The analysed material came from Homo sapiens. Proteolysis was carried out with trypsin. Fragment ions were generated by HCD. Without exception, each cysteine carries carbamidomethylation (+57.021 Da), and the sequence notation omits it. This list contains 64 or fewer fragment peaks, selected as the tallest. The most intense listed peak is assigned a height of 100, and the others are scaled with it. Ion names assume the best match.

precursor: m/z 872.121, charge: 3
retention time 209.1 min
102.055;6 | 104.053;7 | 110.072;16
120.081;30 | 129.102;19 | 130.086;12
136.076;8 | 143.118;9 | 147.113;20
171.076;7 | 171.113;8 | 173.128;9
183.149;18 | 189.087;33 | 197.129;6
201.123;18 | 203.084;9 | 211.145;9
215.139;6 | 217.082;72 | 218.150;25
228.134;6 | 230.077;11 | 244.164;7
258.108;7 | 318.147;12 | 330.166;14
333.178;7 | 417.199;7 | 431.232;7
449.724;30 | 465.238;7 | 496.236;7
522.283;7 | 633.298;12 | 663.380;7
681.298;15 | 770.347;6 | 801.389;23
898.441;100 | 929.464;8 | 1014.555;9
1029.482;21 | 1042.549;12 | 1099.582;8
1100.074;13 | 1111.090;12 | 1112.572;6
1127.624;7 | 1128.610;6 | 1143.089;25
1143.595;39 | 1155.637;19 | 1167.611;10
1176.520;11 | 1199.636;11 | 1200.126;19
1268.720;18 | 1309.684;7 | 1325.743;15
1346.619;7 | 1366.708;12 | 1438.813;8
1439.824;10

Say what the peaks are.
y1 +K at 147.113, y2 +A at 218.150, y3 +D at 333.178, y4 +Y at 496.236, y5 +H at 633.298, y7 +PA at 801.389, y8 +P at 898.441, y8^2+ at 449.724, y9 +M at 1029.482, y10 +M(ox) at 1176.520, y12 +GL at 1346.619, y20^2+ at 1099.582, y21^2+ +S at 1143.089, y22^2+ +I at 1199.636, b2 +SE at 217.082, b3 +I at 330.166, b4 +S at 417.199, b9 at 929.464, b9^2+ at 465.238, b10 +L at 1042.549, b11 +I at 1155.637, b12 +L at 1268.720, b13 +G at 1325.743, b13^2+ at 663.380, b14 +L at 1438.813, y1-H2O at 129.102, y1-NH3 at 130.086, y2-NH3 at 201.123, y21-CH4SO^2+ at 1111.090, a2 at 189.087, a10 at 1014.555, int(LG-CO) at 143.118, int(LG) at 171.113, int(GLM(ox)) at 318.147, int(LGLM(ox)) at 431.232, int(PPAHYD) at 681.298, immonium E at 102.055, immonium M at 104.053, immonium H at 110.072, immonium Y at 136.076, y20^2+ M+1 at 1100.074, y21^2+ M+1 at 1143.595, b14 M+1 at 1439.824

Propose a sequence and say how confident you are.
SEISGDLARLILGLM(ox)MPPAHYDAK
Chance of being right: 95%
Could also be: none close

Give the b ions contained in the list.
b2, b3, b4, b9, b10, b11, b12, b13 and b14.

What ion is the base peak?
For m/z 898.441, the assignment is y8: the last 8 residues (PPAHYDAK), charge 1+.

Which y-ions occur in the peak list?
y1, y2, y3, y4, y5, y7, y8, y9, y10, y12, y20, y21 and y22.